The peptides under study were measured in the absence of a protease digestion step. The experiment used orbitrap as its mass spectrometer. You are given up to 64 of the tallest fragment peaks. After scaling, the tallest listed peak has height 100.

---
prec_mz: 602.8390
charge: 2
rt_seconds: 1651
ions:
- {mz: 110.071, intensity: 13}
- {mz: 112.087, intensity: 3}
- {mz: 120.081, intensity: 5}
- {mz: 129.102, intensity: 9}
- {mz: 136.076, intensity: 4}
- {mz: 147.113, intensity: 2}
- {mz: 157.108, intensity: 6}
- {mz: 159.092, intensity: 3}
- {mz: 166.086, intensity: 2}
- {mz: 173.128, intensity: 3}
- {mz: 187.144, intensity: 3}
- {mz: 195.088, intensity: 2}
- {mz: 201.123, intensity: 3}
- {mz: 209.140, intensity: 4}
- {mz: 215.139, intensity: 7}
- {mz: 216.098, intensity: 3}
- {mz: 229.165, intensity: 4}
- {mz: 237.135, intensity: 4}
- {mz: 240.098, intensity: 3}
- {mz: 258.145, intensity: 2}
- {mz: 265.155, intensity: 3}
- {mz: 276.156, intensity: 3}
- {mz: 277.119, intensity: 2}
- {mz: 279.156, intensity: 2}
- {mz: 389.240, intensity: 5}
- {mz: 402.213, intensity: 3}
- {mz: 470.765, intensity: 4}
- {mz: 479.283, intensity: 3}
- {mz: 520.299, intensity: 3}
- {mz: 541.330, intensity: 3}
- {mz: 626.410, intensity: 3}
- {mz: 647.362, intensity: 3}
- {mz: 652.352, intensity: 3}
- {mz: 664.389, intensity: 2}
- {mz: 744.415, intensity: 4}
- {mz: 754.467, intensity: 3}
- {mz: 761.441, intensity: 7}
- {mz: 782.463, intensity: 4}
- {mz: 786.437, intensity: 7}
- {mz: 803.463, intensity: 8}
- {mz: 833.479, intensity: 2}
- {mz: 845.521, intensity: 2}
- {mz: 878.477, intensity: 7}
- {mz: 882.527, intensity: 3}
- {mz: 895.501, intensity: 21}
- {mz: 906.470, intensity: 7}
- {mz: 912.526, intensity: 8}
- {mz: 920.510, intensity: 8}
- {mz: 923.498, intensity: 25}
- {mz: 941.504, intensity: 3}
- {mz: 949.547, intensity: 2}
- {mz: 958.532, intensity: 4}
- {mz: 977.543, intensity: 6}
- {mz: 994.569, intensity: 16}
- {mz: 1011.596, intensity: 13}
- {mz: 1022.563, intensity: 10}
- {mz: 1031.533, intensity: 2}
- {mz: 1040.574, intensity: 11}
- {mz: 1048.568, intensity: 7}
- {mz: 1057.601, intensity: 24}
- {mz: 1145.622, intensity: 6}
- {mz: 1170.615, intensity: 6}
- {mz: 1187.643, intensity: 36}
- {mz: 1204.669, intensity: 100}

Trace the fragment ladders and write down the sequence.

The 2+ precursor at m/z 602.8390 corresponds to a neutral mass of 1203.663 Da.

Reading the y ions from the C-terminus, with water plus a proton (19.018) as the start:
y1 166.086: +147.068 = F
y2 265.155: +99.069 = V
y3 402.213: +137.058 = H
y? 833.479: +431.266 = a gap (residues unknown)
y? 920.510: +87.031 = S
y? 1048.568: +128.058 = Q
Spacing between the final y ion and MH+: 156.10 = R

From a start of one proton (1.007), the b ions read from the N-terminal end:
b? 647.362: +646.355 = a gap (residues unknown)
b? 803.463: +156.101 = R
The last b ion falls 383.20 short of MH+ minus water, which corresponds to a gap (residues unknown)

b 647.362 plus y 833.479 differs from the neutral mass plus two protons by 275.16 = possibly F + K

Putting the steps together: RQS{275.16}RHVF. This is not a full sequence.

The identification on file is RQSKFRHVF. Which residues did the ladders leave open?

275.16: KF, 275.163 by calculation
Calculated mass 1203.663 Da; observed 1203.663 Da.

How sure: 0.99
Identified fragments:
mz,ion
1204.669,prec
923.498,b7-NH3
110.071,imm H
1022.563,b8-NH3
803.463,b6
920.510,y7
1048.568,y8
786.437,b6-NH3
120.081,imm F
470.765,b7++
647.362,b5
520.299,b8++
265.155,y2
112.087,imm R-NH3
402.213,y3
1031.533,y8-NH3
833.479,y6
166.086,y1